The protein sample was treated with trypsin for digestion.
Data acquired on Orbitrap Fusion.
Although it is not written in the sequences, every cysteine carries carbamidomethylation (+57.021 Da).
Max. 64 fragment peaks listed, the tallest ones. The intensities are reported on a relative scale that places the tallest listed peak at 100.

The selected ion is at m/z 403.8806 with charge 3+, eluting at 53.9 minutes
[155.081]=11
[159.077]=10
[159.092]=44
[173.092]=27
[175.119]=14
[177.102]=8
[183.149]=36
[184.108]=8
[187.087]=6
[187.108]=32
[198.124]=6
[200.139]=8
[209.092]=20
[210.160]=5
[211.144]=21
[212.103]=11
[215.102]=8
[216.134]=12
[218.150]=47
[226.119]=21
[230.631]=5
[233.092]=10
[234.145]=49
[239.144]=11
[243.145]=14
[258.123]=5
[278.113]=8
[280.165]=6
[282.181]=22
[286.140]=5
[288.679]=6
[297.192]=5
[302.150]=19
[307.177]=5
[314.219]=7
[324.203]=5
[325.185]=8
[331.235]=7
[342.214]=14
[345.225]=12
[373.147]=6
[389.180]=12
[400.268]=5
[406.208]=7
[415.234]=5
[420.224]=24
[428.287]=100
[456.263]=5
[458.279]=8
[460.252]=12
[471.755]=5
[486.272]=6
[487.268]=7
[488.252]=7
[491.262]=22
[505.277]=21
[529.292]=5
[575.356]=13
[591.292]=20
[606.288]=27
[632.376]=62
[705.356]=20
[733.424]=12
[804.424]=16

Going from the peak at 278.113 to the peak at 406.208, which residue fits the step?
Spacing 128.095 -> lysine (K), residue mass 128.095.

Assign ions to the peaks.
159.092 imm. W, 216.134 y2-H2O, 234.145 y2, 278.113 b2, 286.140 internal VDA, 342.214 internal NKV, 389.180 b3-NH3, 406.208 b3, 420.224 y3, 487.268 b4-H2O, 488.252 b4-NH3, 491.262 y4, 505.277 b4, 606.288 y5, 705.356 y6, 804.424 y7

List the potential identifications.
YNKVVDAWSK (prob. 99%)
Another precursor seems to contribute: ATGFPIAK [z=2] - 173.092 b2, 218.150 y2, 331.235 y3, 428.287 y4, 575.356 y5, 632.376 y6, 733.424 y7